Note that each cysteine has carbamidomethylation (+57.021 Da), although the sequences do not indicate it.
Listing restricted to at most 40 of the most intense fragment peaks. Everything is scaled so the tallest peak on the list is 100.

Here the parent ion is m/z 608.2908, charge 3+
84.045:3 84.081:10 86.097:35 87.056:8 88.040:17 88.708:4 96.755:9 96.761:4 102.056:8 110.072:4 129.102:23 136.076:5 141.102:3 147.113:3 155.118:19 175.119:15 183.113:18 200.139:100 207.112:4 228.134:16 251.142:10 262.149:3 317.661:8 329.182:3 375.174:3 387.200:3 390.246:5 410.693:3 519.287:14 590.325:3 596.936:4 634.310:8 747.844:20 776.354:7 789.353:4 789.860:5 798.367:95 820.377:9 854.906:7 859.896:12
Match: NLTERPYEADDEKSR
Assignment confidence: 0.99
PTMs: none
Calculated monoisotopic mass: 1821.8493 Da
Intensity explained: 77%
Bonds covered: 10 of 14
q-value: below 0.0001
Protein match: eIF3a PCI domain-containing protein (TRIADDRAFT_50583, B3S2S1)
Protein positions: 339-353
Stretches of unproven order: E4-E8
Peak annotations: 175.119: y1 +R | 262.149: y2 +S | 390.246: y3 +K | 519.287: y4 +E | 634.310: y5 +D | 317.661: y5++ | 375.174: y6++ +D | 820.377: y7 +A | 410.693: y7++ | 747.844: y12++ | 798.367: y13++ +T | 854.906: y14++ +L | 228.134: b2 +NL | 329.182: b3 +T | 251.142: y4-H2O++ | 789.860: y13-NH3++ | 87.056: a1 | 200.139: a2 | 387.200: internal TER | 84.045: imm E-H2O | 84.081: imm K-NH3 | 86.097: imm L/I | 88.040: imm D | 102.056: imm E | 136.076: imm Y

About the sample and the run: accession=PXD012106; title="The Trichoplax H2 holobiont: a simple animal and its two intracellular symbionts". Derived from Trichoplax sp. H2. Conditions of this sample: material: whole animals. enzyme=trypsin. Fragmentation by HCD; spectra measured on Q Exactive.